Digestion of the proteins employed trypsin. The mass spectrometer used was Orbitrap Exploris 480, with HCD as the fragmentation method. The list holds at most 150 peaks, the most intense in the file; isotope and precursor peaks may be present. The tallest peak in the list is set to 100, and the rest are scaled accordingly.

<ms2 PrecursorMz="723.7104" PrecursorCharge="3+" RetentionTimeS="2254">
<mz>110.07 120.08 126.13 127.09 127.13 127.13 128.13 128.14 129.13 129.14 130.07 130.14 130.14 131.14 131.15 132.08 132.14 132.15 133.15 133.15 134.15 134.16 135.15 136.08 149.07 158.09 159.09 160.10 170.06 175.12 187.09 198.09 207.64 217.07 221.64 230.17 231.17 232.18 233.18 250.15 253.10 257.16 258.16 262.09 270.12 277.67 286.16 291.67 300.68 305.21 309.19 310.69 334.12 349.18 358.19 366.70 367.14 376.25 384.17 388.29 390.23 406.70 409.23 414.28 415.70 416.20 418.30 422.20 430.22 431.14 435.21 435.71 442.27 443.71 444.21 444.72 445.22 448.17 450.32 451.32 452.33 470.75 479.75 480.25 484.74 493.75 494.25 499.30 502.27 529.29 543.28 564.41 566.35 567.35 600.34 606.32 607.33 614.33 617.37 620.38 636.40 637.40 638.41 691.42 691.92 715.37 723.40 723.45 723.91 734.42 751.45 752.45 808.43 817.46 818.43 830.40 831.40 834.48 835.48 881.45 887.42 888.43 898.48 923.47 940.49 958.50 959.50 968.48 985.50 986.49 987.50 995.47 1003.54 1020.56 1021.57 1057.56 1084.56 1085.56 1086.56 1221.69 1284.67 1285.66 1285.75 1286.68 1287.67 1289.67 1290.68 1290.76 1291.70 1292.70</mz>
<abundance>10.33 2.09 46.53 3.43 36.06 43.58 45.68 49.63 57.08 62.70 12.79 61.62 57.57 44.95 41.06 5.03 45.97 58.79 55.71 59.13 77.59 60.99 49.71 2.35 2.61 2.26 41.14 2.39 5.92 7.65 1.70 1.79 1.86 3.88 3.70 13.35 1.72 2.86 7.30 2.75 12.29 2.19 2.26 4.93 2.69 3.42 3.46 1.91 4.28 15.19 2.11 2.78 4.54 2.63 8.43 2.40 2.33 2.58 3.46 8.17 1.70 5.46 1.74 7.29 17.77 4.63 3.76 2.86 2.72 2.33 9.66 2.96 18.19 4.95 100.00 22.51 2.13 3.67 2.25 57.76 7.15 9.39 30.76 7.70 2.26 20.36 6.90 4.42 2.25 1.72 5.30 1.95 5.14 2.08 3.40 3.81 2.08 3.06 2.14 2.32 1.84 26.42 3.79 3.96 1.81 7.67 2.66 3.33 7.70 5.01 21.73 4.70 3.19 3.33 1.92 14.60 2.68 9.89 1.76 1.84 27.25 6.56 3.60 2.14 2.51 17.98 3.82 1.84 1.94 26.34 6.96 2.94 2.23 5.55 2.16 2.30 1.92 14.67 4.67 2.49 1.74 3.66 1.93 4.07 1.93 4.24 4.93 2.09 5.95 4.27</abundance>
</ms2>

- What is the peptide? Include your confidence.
  [+304.2071]-HGTDDGVVWM[+15.9949]NWK[+304.2071] (firm)

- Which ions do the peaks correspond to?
  110.07: imm(H); 126.13: reporter ion; 127.13: reporter ion; 127.13: reporter ion; 128.13: reporter ion; 128.14: reporter ion; 129.13: reporter ion; 129.14: reporter ion; 130.14: reporter ion; 130.14: reporter ion; 131.14: reporter ion; 131.15: reporter ion; 132.14: reporter ion; 132.15: reporter ion; 133.15: reporter ion; 133.15: reporter ion; 134.15: reporter ion; 134.16: reporter ion; 135.15: reporter ion; 159.09: imm(W); 160.10: imm(W) 13C; 221.64: b(1)++; 250.15: b(2)++; 258.16: VW-CO internal; 262.09: M[+15.9949]N internal; 286.16: VW internal; 291.67: b(3)-H2O++; 300.68: b(3)++; 305.21: whole tag; 310.69: y(2)-NH3++; 334.12: WM[+15.9949] internal; 349.18: b(4)-H2O++; 358.19: b(4)++; 406.70: b(5)-H2O++; 414.28: a(1); 415.70: b(5)++; 416.20: b(5)++ 13C; 435.21: b(6)-H2O++; 435.71: b(6)-H2O++ 13C; 442.27: b(1); 444.21: b(6)++; 444.72: b(6)++ 13C; 445.22: b(6)++ 13C2; 448.17: WM[+15.9949]N internal; 451.32: y(1); 452.33: y(1) 13C; 484.74: b(7)-H2O++; 493.75: b(7)++; 494.25: b(7)++ 13C; 499.30: b(2); 543.28: b(8)++; 600.34: b(3); 620.38: y(2)-NH3; 637.40: y(2); 638.41: y(2) 13C; 715.37: b(4); 734.42: y(3)-NH3; 751.45: y(3); 752.45: y(3) 13C; 830.40: b(5); 831.40: b(5) 13C; 834.48: y(4)-CH4SO; 835.48: y(4)-CH4SO 13C; 881.45: y(4)-NH3; 887.42: b(6); 888.43: b(6) 13C; 898.48: y(4); 958.50: a(7); 959.50: a(7) 13C; 968.48: b(7)-H2O; 986.49: b(7); 987.50: b(7) 13C; 1020.56: y(5)-CH4SO; 1021.57: y(5)-CH4SO 13C; 1057.56: a(8); 1084.56: y(5); 1085.56: b(8); 1086.56: b(8) 13C

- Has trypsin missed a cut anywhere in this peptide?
  Zero.

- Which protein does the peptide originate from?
  Fibrinogen beta chain (Fgb, Q8K0E8), residues 449 to 461.

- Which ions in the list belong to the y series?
  y1, y2, y3, y4 and y5.